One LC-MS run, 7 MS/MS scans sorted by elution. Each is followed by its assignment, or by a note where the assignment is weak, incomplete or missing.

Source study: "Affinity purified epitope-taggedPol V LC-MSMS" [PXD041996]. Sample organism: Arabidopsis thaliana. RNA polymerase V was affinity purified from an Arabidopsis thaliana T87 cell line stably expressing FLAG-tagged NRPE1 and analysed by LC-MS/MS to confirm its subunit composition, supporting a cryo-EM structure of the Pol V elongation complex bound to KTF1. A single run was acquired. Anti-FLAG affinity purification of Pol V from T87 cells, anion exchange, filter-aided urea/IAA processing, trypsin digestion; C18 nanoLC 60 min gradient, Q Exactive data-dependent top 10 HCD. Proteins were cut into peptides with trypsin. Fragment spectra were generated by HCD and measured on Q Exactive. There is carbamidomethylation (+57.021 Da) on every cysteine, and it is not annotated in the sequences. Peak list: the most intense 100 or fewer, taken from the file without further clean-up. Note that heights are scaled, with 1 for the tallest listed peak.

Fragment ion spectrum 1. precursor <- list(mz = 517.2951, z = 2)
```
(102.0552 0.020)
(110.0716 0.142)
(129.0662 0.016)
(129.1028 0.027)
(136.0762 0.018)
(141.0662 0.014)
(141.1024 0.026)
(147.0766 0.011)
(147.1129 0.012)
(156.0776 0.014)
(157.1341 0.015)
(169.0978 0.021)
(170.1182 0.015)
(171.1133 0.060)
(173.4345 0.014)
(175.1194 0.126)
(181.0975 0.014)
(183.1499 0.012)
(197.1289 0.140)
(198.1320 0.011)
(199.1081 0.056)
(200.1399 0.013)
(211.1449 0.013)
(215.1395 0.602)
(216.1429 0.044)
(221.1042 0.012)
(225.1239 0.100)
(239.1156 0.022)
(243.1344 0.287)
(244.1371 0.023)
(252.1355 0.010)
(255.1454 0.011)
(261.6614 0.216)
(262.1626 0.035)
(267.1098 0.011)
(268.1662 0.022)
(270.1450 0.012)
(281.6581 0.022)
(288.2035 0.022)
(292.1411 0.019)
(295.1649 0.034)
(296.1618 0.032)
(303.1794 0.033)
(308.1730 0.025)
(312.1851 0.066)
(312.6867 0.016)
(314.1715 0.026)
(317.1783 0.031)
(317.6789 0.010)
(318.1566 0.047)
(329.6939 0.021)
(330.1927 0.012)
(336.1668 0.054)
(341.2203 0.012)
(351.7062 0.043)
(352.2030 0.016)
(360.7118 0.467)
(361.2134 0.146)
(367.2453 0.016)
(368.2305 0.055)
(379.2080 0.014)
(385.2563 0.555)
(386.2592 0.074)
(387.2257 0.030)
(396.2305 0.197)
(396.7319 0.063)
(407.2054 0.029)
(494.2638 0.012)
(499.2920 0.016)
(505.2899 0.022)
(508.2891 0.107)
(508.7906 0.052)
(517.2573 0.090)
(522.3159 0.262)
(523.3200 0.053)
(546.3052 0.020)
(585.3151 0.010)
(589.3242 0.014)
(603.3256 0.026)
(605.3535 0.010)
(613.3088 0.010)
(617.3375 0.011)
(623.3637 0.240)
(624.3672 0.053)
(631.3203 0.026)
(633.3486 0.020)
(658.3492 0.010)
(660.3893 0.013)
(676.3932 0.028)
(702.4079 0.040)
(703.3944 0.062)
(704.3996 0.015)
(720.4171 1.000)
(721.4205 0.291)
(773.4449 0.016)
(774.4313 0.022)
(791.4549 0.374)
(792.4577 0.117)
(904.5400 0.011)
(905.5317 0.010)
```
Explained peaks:
102.0552 a1
110.0716 immonium H
141.1024 internal AP-28
169.0978 internal AP
171.1133 internal PT-28
175.1194 y1
181.0975 internal PT-18
183.1499 internal PI-28
199.1081 internal PT
211.1449 internal PI
215.1395 a2
216.1429 a2+i
221.1042 internal TH-18
225.1239 b2-18
239.1156 internal TH
243.1344 b2
244.1371 b2+i
252.1355 internal APT-18
261.6614 y4(2+)
262.1626 y4(2+)+i
270.1450 internal APT
288.2035 y2
296.1618 b3-18
303.1794 y5-18(2+)
312.1851 y5(2+)
312.6867 y5(2+)+i
314.1715 b3
318.1566 internal PTH-18
336.1668 internal PTH
351.7062 y6-18(2+)
360.7118 y6(2+)
361.2134 y6(2+)+i
367.2453 y3-18
368.2305 y3-17
385.2563 y3
386.2592 y3+i
387.2257 y7-18(2+)
396.2305 y7(2+)
396.7319 y7(2+)+i
407.2054 internal APTH
494.2638 b5-18
505.2899 y4-17
508.2891 p-18(2+)
508.7906 p-18(2+)+i
522.3159 y4
523.3200 y4+i
546.3052 internal PTHPI
605.3535 y5-18
623.3637 y5
624.3672 y5+i
631.3203 b6-18
702.4079 y6-18
703.3944 y6-17
704.3996 y6-17+i
720.4171 y6
721.4205 y6+i
773.4449 y7-18
774.4313 y7-17
791.4549 y7
792.4577 y7+i
904.5400 y8
Rank 1: ELAPTHPIR [almost certain]

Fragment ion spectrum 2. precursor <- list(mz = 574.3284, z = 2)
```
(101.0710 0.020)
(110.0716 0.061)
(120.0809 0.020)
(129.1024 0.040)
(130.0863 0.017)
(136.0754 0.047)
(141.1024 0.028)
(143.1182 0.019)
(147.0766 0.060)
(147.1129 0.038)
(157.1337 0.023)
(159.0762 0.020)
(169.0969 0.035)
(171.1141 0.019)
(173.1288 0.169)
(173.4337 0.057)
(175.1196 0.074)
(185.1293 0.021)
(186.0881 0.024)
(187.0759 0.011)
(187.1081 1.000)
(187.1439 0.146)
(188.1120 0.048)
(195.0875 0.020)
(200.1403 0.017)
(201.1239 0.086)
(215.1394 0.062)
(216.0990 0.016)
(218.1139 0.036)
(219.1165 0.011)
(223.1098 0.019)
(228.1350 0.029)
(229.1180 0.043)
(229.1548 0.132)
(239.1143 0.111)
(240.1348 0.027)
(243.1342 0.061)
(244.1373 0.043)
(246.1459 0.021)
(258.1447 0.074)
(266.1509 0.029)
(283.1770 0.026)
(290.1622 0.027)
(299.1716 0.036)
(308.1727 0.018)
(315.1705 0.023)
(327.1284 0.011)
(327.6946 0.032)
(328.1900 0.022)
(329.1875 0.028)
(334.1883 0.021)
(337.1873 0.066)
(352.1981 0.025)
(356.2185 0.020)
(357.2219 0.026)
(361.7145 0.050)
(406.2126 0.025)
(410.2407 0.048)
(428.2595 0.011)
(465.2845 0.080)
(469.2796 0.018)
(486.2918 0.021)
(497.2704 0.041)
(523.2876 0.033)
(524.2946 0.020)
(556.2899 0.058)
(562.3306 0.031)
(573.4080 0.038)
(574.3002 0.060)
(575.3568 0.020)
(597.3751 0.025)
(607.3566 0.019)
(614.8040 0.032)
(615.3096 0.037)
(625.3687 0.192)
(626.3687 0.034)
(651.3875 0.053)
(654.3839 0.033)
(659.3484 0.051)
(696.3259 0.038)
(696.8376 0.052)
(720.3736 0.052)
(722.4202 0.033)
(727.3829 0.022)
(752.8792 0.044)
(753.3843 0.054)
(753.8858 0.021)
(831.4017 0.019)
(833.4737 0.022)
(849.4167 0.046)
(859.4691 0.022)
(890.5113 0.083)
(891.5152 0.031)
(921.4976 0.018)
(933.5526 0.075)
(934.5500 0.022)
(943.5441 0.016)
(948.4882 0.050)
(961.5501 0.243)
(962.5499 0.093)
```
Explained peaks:
169.0969 y2-18
187.1081 y2
188.1120 y2+i
228.1350 internal GLG
240.1348 y3-18
258.1447 y3
266.1509 internal APP
299.1716 internal GLGA
337.1873 internal APPA
361.7145 b8(2+)
410.2407 b9(2+)
497.2704 internal PTGLGA
523.2876 y6
524.2946 y6+i
597.3751 a7
607.3566 b7-18
625.3687 b7
626.3687 b7+i
722.4202 b8
890.5113 b10
891.5152 b10+i
933.5526 a11
934.5500 a11+i
943.5441 b11-18
961.5501 b11
962.5499 b11+i
Rank 1: KPTGLGAPPAAPA [almost certain]

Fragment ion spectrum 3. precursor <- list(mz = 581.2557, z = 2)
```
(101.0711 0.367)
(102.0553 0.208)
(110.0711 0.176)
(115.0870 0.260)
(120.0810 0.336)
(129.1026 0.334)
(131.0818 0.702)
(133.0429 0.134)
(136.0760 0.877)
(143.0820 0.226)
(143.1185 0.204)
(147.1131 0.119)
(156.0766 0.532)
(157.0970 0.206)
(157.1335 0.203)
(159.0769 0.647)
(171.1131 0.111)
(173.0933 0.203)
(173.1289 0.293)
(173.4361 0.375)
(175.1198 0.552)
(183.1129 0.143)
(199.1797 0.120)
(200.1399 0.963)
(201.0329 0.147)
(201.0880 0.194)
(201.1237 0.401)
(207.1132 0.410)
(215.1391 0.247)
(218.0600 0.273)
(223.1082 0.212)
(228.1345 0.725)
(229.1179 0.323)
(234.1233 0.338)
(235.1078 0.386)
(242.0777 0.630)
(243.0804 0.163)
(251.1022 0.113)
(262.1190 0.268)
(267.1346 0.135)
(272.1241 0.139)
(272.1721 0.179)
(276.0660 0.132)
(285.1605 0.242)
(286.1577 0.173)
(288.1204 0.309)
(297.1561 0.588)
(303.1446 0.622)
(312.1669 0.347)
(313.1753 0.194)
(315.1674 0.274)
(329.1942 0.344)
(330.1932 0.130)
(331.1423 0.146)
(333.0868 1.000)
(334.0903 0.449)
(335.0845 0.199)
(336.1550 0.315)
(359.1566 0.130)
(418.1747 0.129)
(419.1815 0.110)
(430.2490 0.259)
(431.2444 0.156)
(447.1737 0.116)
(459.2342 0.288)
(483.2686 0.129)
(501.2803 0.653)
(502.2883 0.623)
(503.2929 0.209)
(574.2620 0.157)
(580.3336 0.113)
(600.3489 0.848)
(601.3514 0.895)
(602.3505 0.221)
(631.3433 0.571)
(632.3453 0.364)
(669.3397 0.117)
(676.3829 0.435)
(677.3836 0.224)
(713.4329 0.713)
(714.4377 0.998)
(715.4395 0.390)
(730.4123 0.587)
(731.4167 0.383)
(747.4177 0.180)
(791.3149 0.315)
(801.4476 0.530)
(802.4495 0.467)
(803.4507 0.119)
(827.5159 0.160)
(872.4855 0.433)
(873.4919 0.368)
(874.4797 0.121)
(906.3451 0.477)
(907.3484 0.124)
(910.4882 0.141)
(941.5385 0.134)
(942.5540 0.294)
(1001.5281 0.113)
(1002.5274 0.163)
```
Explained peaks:
110.0711 immonium H
115.0870 a2
120.0810 immonium F
133.0429 immonium C(cam)
143.0820 b2
156.0766 y1
303.1446 y2
459.2342 y4
574.2620 y5
791.3149 y7
906.3451 y8
907.3484 y8+i
Rank 1: AAIDGCDGVFH [highly likely]

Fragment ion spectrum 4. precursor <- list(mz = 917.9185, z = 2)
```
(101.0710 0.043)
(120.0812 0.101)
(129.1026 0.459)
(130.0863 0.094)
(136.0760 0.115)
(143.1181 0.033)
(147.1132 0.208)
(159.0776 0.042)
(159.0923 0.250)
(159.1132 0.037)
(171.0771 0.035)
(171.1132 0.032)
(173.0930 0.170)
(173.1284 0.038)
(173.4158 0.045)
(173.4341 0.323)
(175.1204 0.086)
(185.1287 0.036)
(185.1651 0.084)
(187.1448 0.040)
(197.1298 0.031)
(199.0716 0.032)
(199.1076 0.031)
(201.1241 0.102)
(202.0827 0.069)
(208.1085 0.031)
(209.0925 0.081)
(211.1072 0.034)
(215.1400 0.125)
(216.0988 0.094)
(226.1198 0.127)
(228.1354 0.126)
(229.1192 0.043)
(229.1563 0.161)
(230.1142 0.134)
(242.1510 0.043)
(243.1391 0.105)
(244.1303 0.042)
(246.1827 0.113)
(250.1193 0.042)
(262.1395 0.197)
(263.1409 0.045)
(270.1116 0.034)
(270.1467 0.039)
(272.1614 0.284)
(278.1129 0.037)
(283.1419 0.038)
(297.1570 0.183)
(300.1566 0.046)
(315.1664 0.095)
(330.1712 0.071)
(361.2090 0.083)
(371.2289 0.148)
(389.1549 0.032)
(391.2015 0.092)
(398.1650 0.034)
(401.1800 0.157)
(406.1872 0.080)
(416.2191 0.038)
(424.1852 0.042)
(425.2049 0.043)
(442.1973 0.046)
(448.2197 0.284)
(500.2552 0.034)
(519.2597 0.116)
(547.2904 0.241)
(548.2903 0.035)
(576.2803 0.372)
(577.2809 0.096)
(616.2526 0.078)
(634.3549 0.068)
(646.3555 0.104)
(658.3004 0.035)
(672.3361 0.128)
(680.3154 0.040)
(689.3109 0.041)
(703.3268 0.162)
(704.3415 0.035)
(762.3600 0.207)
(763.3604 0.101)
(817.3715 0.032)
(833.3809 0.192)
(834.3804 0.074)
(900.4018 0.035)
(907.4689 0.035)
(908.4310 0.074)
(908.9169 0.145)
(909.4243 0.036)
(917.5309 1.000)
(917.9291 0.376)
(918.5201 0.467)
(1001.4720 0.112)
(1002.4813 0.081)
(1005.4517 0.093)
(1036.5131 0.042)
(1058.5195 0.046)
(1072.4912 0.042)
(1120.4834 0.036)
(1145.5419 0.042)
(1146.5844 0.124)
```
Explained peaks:
129.1026 y1-18
130.0863 y1-17
147.1132 y1
159.0923 immonium W
226.1198 b2-17
244.1303 y2-18
262.1395 y2
263.1409 y2+i
297.1570 internal GPAA
442.1973 b4-17
448.2197 y3
519.2597 y4
576.2803 y5
577.2809 y5+i
658.3004 b13(2+)
689.3109 b6
762.3600 y6
763.3604 y6+i
908.4310 p-18(2+)
908.9169 p-17(2+)
909.4243 p-17(2+)+i
1058.5195 y10
1072.4912 b11
1145.5419 y11
Rank 1: KNSETESGPAAWGAWDK as its M+1 isotope [more likely than not]; else KN[Deamidated]SETESGPAAWGAWDK [less likely]
Deamidation and a 13C precursor both add about 1 Da.

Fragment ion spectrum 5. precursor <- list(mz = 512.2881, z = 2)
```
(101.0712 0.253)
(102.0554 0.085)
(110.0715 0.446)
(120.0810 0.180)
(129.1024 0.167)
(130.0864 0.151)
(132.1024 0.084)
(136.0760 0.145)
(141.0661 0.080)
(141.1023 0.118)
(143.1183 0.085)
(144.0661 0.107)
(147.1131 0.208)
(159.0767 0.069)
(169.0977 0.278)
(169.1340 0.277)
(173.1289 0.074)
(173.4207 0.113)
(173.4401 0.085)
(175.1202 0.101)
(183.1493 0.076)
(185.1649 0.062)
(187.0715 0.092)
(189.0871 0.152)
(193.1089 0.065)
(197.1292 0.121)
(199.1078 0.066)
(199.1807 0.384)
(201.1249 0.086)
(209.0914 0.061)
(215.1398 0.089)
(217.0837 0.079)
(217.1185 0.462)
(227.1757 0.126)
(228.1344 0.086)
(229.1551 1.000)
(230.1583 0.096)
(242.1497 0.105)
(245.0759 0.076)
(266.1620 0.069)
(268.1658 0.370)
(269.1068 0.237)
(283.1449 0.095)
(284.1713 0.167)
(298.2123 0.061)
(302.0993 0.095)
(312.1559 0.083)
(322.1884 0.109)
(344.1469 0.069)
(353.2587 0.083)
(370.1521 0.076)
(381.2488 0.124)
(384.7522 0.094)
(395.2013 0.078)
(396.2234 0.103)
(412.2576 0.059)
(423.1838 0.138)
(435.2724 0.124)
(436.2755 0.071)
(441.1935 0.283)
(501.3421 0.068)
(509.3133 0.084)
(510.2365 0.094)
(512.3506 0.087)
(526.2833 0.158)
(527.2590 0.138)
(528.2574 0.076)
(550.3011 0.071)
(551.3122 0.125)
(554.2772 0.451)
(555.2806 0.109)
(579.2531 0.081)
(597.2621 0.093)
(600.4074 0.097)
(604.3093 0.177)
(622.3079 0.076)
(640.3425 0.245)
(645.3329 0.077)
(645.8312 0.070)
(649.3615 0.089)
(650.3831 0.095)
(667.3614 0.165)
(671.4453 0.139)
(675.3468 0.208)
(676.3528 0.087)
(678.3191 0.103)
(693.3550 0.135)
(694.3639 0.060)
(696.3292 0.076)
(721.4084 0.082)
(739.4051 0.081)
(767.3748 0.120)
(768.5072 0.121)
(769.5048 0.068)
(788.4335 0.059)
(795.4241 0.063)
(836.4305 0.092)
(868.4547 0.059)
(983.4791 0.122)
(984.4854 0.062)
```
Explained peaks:
101.0712 immonium Q
110.0715 immonium H
132.1024 y1
229.1551 y2
230.1583 y2+i
269.1068 b2
298.2123 internal AII
370.1521 b3
423.1838 b4-18
441.1935 b4
526.2833 a5
554.2772 b5
555.2806 b5+i
667.3614 b6
795.4241 b7
Rank 1: HMTAIIQPI [almost certain]

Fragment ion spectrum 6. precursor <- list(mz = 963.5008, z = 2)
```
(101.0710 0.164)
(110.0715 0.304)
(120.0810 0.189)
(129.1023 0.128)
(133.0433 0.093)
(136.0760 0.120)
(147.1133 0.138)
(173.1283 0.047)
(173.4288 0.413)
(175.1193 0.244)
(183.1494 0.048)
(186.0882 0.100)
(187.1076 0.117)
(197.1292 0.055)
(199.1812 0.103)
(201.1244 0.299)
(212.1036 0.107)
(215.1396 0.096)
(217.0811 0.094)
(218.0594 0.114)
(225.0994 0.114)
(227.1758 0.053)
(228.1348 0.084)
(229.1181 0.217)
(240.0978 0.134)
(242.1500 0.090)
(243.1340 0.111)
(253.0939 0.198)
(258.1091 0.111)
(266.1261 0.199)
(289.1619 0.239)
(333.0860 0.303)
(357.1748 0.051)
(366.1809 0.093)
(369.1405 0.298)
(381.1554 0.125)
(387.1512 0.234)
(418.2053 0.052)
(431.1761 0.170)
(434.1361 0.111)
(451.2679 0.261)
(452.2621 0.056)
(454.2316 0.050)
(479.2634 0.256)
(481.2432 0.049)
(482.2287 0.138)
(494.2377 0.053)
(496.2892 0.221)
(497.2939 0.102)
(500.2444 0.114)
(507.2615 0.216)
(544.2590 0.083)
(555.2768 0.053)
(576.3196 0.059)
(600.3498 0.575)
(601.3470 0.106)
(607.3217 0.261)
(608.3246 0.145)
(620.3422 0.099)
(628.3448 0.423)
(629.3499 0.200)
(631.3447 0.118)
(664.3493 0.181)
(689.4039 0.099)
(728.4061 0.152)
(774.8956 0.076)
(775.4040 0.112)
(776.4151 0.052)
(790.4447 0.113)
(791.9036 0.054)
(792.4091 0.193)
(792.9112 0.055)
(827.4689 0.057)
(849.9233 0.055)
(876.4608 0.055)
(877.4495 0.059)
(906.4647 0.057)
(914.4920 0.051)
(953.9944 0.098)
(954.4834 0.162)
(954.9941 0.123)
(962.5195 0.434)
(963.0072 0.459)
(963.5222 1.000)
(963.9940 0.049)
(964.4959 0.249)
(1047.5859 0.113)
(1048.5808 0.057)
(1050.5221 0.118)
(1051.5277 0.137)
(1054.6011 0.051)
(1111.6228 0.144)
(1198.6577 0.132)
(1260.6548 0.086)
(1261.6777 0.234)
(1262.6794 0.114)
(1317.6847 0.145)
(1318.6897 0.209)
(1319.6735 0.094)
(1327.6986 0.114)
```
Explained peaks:
101.0710 immonium Q
110.0715 immonium H
120.0810 immonium F
175.1193 y1
199.1812 a2
227.1758 b2
289.1619 y2
357.1748 internal IEN
366.1809 internal LDH
381.1554 internal DHQ
418.2053 y3
451.2679 a4
454.2316 internal PIEN
479.2634 b4
494.2377 internal LDHQ
607.3217 b5
608.3246 b5+i
628.3448 y5
629.3499 y5+i
664.3493 b6
775.4040 y6
791.9036 y14(2+)
792.4091 y14(2+)+i
792.9112 y14(2+)+2i
876.4608 y7
953.9944 p-17(2+)
1050.5221 y9
1051.5277 y9+i
1260.6548 y11
1317.6847 y12
1318.6897 y12+i
Rank 1: ILDHQGPLSSTFPIENR as its M+2 isotope [highly likely]

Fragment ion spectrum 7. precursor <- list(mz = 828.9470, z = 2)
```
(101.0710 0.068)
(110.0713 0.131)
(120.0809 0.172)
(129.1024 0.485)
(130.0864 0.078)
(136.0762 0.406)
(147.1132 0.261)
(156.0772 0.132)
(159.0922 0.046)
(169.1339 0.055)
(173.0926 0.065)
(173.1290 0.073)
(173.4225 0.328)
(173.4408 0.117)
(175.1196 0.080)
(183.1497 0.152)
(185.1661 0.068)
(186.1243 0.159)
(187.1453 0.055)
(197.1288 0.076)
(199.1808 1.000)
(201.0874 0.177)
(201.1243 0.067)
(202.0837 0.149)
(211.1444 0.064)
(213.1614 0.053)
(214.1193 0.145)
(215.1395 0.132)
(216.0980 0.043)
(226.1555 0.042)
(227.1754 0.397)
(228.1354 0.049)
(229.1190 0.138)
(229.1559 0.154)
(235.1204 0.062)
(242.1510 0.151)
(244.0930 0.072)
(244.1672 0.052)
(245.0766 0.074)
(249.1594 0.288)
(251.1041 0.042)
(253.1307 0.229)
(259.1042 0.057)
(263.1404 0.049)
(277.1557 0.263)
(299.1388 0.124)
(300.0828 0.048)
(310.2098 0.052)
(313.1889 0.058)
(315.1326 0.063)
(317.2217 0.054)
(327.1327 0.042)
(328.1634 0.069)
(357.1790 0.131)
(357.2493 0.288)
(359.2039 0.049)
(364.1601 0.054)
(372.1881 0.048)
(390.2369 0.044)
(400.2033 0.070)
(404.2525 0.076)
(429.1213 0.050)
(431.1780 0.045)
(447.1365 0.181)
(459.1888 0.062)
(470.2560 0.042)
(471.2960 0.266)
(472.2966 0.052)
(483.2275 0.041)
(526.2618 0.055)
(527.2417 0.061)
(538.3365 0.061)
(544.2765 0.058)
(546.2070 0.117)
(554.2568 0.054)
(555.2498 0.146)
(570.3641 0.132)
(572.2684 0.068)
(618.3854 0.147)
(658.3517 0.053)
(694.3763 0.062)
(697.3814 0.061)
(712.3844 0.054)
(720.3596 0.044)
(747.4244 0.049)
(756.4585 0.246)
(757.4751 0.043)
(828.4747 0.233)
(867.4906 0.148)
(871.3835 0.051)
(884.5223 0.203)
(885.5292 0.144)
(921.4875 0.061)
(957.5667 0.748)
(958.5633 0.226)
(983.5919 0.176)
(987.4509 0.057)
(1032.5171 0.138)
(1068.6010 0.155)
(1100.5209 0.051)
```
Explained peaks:
101.0710 immonium Q
129.1024 y1-18
130.0864 y1-17
147.1132 y1
173.0926 a2
201.0874 b2
229.1559 y2-17
315.1326 b3
317.2217 y3
404.2525 y4
459.1888 b5
544.2765 a6
554.2568 b6-18
555.2498 b6-17
572.2684 b6
618.3854 y6
747.4244 y7
957.5667 y9
958.5633 y9+i
1068.6010 y10-17
Rank 1: AENSGLQPIETLSAVK [almost certain]